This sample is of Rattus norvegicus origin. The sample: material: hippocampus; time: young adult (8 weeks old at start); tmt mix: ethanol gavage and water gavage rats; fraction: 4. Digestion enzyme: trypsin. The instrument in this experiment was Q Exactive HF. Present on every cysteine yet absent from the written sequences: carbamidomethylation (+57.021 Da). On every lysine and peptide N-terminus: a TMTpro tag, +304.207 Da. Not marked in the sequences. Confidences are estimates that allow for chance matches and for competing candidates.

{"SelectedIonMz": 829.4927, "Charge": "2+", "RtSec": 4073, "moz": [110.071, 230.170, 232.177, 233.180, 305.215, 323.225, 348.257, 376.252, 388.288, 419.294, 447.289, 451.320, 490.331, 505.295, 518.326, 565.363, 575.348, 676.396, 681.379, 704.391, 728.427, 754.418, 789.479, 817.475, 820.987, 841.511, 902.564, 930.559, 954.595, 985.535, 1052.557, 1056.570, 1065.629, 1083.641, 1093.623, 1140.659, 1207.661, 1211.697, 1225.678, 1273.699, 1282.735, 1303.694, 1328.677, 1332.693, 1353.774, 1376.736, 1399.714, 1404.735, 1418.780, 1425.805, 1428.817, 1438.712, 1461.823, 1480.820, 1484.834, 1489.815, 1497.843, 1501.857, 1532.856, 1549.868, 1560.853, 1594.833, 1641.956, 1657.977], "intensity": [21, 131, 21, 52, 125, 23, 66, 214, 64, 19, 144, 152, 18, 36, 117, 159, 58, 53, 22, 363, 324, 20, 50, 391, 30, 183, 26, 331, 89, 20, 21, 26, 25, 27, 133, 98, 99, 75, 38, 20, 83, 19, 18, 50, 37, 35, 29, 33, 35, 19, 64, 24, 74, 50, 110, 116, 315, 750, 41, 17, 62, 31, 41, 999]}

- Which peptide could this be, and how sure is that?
  AAAGEIIYNK
Chance of being right: 0.99

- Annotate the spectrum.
  451.320 y1, 565.363 y2, 728.427 y3, 841.511 y4, 954.595 y5, 1083.641 y6, 1140.659 y7, 1211.697 y8, 1282.735 y9, 376.252 b1, 447.289 b2, 518.326 b3, 575.348 b4, 704.391 b5, 817.475 b6, 930.559 b7, 1093.623 b8, 1207.661 b9, 1065.629 y6-18, 348.257 a1, 419.294 a2, 490.331 a3, 676.396 a5, 789.479 a6, 902.564 a7, 820.987 p-17(2+), 1657.977 p, 305.215 cleaved tag

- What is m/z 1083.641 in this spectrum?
  m/z 1083.641 is assigned as y6, that is, the last 6 residues (EIIYNK), charge 1+.

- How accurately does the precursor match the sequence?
  Since the calculated m/z is 829.4921, the error works out to +0.8 ppm.

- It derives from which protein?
  Adhesion G protein-coupled receptor B2 (Adgrb2, D3ZN99), residues 537 to 546.

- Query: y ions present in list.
  y1, y2, y3, y4, y5, y6, y7, y8 and y9.